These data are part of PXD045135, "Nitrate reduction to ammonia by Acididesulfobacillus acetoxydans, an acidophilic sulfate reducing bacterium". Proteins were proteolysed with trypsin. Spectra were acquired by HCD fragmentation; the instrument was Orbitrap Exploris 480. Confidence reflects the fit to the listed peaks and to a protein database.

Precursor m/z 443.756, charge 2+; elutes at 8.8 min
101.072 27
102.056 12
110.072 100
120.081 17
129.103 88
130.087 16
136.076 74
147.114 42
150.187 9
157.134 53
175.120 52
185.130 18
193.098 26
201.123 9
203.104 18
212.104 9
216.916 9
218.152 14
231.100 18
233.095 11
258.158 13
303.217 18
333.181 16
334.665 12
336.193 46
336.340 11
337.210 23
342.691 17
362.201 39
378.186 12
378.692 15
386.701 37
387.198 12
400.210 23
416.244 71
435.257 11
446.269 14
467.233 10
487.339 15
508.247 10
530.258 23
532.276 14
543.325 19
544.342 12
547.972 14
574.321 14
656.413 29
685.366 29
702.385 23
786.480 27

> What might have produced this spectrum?
ALQQIDAK (prob. 99%)

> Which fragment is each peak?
[(147.114, "y1"), (218.152, "y2"), (333.181, "y3"), (446.269, "y4"), (574.321, "y5"), (702.385, "y6"), (185.130, "b2"), (129.103, "y1-18"), (130.087, "y1-17"), (201.123, "y2-17"), (685.366, "y6-17"), (342.691, "y6-18^2"), (157.134, "a2"), (101.072, "imm(Q)")]

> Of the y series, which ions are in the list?
y1, y2, y3, y4, y5 and y6.

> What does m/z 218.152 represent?
m/z 218.152: y2, the last 2 residues (AK), charge 1+.